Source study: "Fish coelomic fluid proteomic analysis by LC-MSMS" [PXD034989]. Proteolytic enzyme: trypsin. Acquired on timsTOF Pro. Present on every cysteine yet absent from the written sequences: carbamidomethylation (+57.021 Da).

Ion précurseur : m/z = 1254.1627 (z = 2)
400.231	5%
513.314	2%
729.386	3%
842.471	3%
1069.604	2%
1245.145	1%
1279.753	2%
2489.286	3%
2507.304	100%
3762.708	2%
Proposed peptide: IGNSLQDDGITNPLAGVISEIPAGR, good
Intensity explained: 96% | Cleavages seen: 6 of 24 | Observed mass: 2506.311 Da | Residues whose order the peaks leave open: I1-N12, P13-L14, A15-V17, S19-E20, P22-R25
Fragment assignments: 400.231 (y4) | 513.314 (y5) | 729.386 (y7) | 842.471 (y8) | 1069.604 (y11) | 1279.753 (y13) | 1245.145 (precursor-H2O^2+) | 2507.304 (precursor)